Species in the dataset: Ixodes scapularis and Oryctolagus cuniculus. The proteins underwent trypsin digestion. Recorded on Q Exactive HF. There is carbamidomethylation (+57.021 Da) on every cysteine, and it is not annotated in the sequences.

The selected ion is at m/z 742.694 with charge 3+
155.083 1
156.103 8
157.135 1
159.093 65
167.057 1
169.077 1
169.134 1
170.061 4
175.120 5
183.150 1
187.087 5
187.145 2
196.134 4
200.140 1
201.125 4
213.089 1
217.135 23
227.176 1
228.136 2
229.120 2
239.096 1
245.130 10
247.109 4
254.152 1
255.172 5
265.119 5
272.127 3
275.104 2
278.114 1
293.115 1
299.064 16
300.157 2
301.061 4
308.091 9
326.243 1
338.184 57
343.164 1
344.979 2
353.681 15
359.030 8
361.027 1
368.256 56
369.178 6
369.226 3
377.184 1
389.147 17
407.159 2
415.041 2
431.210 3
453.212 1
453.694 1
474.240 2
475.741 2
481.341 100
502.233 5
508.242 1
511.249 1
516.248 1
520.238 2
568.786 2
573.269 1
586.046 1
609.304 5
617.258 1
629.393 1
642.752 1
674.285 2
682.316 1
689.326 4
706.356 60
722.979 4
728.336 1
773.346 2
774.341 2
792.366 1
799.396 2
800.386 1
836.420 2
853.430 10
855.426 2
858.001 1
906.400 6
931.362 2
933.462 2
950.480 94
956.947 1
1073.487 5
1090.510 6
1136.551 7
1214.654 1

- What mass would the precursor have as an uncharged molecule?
  The expression (m/z − 1.00728) × 3 evaluates to 2225.060 Da.

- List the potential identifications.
  EYNLDGVDLAWPFPGVDYR
Chance of being right: 0.99
Also possible: none

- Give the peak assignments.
  155.08 int. PG
159.09 imm(W)
175.12 y1
200.14 int. NL-CO
201.13 int. LD-CO
217.14 int. PF-CO
228.14 int. NL
229.12 int. LD
245.13 int. PF
254.15 int. PGV
265.12 a2
272.13 int. DGV
275.10 b2-H2O
278.11 int. YN
293.12 b2
300.16 int. DLA
338.18 y2
343.16 int. NLD
353.68 y6^2+
369.18 int. PGVD
389.15 b3-H2O
407.16 b3
431.21 int. WPF
453.21 y3
475.74 y8^2+
502.23 b4-H2O
520.24 b4
568.79 y9^2+
609.30 y5
617.26 b5-H2O
674.29 b6-H2O
689.33 y6-NH3
706.36 y6
773.35 b7-H2O
774.34 b7-NH3
853.43 y7
950.48 y8
1073.49 b10-NH3
1090.51 b10
1136.55 y9

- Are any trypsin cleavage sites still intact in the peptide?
  No missed sites.

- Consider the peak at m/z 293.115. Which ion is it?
  Ion: b2. m/z: 293.115. Corresponds to the first 2 residues (EY), charge 1+.

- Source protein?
  Putative chitinase (A0A4D5RBB9, Ixodes scapularis), residues 156 to 174; number of other genes with the same peptide: 1.